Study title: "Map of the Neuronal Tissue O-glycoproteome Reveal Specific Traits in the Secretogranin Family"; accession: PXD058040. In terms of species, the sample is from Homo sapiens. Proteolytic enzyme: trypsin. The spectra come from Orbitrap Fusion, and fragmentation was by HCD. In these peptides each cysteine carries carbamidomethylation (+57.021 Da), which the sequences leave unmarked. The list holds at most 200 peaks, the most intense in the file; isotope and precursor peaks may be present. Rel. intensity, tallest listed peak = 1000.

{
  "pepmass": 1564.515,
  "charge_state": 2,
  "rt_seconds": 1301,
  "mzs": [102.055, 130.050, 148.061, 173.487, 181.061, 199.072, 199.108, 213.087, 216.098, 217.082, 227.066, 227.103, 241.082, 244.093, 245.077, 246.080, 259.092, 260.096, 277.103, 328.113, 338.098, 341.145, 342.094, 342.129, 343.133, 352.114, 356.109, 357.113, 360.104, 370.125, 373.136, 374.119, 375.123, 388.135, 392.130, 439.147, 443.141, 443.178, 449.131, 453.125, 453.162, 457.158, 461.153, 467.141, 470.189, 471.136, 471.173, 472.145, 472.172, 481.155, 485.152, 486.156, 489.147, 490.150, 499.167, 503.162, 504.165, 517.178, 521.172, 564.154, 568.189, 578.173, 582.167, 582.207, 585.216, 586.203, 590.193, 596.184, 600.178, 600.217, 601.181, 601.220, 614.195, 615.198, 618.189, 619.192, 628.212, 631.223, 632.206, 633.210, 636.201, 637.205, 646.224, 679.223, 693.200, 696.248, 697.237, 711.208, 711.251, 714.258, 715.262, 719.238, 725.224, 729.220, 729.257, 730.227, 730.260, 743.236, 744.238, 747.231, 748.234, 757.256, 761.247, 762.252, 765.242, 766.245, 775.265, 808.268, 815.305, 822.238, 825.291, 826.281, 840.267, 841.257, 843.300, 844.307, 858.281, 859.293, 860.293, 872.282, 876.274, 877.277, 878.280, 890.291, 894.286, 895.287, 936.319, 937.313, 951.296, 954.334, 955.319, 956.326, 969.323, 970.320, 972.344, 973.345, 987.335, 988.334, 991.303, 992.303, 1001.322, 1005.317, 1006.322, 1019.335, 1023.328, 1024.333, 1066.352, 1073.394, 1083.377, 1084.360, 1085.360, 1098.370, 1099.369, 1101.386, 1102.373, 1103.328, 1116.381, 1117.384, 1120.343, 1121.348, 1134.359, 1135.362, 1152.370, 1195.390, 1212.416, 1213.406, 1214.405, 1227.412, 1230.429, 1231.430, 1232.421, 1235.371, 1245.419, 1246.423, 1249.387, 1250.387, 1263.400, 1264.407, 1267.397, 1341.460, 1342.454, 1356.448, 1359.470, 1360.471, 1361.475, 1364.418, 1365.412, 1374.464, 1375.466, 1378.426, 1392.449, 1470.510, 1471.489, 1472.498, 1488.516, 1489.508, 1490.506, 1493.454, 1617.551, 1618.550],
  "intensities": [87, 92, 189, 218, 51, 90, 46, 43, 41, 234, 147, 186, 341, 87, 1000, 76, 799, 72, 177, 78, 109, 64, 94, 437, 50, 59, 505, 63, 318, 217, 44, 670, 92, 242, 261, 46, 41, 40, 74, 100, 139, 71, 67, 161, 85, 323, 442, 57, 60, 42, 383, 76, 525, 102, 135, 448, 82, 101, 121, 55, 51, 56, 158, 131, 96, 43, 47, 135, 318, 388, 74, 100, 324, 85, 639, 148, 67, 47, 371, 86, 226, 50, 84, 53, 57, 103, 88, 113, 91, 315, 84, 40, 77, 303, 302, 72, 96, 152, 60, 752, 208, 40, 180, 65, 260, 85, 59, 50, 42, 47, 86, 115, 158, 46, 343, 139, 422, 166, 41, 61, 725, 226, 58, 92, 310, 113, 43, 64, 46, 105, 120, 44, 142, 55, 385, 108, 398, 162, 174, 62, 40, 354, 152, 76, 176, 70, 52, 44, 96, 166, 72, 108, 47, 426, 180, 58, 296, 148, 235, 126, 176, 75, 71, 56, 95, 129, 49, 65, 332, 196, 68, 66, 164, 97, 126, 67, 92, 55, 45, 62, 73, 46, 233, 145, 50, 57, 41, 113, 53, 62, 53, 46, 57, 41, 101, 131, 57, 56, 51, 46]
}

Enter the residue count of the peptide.
The peptide is 25 residues long.

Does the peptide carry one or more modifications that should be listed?
No modifications to list.

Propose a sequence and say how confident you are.
NEPEDEEEEEEEEDEDEEEEDEDEE (confidence 0.99)

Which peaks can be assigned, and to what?
imm E 102.055; y1-H2O 130.050; y1 148.061; int EP-CO 199.108; a2 216.098; int ED-CO 217.082; b2-NH3 227.066; int EP 227.103; b2 244.093; int ED 245.077; int ED M+1 246.080; y2-H2O 259.092; y2-H2O M+1 260.096; y2 277.103; b3 341.145; int DED-H2O 342.094; int PED 342.129; int PED M+1 343.133; int DED 360.104; int EEE-H2O 370.125; y3-H2O 374.119; y3-H2O M+1 375.123; int EEE 388.135; y3 392.130; b4-NH3 453.162; b4 470.189; int EPED 471.173; int EPED M+1 472.172; int EDED 489.147; int EDED M+1 490.150; y4-H2O 503.162; y4-H2O M+1 504.165; int EEEE 517.178; y4 521.172; b5-NH3 568.189; b5 585.216; int PEDEE 600.217; int PEDEE M+1 601.220; y5-H2O 618.189; y5-H2O M+1 619.192; y5 636.201; y5 M+1 637.205; b6-H2O 696.248; b6-NH3 697.237; b6 714.258; b6 M+1 715.262; int PEDEEE 729.257; int PEDEEE M+1 730.260; y6-H2O 747.231; y6-H2O M+1 748.234; y6 765.242; y6 M+1 766.245; a7 815.305; b7-H2O 825.291; b7-NH3 826.281; b7 843.300; b7 M+1 844.307; y7-H2O 876.274; y7-H2O M+1 877.277; y7-H2O M+2 878.280; y7 894.286; y7 M+1 895.287; b8-H2O 954.334; b8-NH3 955.319; b8-NH3 M+1 956.326; b8 972.344; b8 M+1 973.345; y8-H2O 1005.317; y8-H2O M+1 1006.322; y8 1023.328; y8 M+1 1024.333; a9 1073.394; b9-H2O 1083.377; b9-NH3 1084.360; b9-NH3 M+1 1085.360; b9 1101.386; y9-H2O 1134.359; y9-H2O M+1 1135.362; y9 1152.370; b10-H2O 1212.416; b10-NH3 1213.406; b10-NH3 M+1 1214.405; b10 1230.429; b10 M+1 1231.430; y10-H2O 1249.387; y10-H2O M+1 1250.387; y10 1267.397; b11-H2O 1341.460; b11-NH3 1342.454; b11 1359.470; b11 M+1 1360.471; b11 M+2 1361.475; y11-H2O 1378.426; b12-H2O 1470.510; b12-NH3 1471.489; b12-NH3 M+1 1472.498; b12 1488.516; b12 M+1 1489.508; b12 M+2 1490.506; y12-H2O 1493.454; b13 1617.551; b13 M+1 1618.550